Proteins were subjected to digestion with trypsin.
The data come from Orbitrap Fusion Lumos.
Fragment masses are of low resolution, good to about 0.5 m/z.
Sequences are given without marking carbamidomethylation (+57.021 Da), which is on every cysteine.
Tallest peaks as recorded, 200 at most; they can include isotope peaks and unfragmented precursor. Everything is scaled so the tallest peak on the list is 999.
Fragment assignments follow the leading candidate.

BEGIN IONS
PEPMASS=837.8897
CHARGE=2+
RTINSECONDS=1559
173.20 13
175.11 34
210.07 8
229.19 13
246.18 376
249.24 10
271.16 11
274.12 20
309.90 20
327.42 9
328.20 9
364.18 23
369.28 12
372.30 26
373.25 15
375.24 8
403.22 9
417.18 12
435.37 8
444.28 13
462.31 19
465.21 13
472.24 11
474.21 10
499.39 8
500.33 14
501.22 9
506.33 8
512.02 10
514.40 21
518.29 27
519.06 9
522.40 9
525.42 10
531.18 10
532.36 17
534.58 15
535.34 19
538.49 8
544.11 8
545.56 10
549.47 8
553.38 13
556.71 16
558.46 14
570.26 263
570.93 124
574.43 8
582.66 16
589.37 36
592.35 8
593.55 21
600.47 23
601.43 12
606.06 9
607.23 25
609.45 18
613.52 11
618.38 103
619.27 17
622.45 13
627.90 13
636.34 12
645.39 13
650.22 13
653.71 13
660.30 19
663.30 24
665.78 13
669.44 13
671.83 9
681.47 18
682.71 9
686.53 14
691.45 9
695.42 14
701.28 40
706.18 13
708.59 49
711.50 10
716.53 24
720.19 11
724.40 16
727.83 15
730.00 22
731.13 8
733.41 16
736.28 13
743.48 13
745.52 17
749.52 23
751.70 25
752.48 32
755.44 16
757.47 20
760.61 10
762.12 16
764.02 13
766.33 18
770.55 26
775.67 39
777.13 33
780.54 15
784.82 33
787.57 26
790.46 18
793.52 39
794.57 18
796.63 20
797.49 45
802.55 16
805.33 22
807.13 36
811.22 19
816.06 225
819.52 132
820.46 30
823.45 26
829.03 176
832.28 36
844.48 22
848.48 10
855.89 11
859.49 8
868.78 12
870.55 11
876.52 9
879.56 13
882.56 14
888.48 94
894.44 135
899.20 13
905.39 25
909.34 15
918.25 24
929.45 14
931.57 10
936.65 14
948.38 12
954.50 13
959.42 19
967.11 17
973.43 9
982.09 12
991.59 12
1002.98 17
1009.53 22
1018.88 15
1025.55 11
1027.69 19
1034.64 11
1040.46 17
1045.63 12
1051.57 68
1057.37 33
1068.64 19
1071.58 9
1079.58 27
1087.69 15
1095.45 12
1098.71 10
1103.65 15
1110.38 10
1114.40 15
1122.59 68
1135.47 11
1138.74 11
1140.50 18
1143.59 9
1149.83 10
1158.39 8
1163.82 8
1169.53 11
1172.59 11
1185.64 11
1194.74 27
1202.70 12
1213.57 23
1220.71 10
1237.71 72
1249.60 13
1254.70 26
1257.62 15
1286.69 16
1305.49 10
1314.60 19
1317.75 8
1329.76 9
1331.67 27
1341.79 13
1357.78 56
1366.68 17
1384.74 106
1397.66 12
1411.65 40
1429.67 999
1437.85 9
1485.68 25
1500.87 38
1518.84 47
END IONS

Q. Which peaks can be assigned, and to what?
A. 175.11 y1, 618.38 y5, 905.39 y8, 570.26 y10²⁺, 1254.70 y11, 787.57 y14²⁺, 274.12 b3, 607.23 b6, 770.55 b7, 1057.37 b10, 1213.57 b11, 1429.67 b13, 1500.87 b14, 600.47 y5-H2O, 888.48 y8-NH3, 1051.57 y9-NH3, 1122.59 y10-NH3, 1237.71 y11-NH3, 1384.74 y12-NH3, 1485.68 y13-NH3, 518.29 b5-H2O, 589.37 b6-H2O, 823.45 b8-H2O, 1411.65 b13-H2O, 246.18 y2 or a3, 829.03 precursor-H2O²⁺, 601.43 y5-H2O+i, 619.27 y5+i

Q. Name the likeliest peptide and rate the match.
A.
* TATFDAYATDRTDAR (confidence 0.99)

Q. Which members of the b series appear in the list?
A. b3, b6, b7, b10, b11, b13 and b14.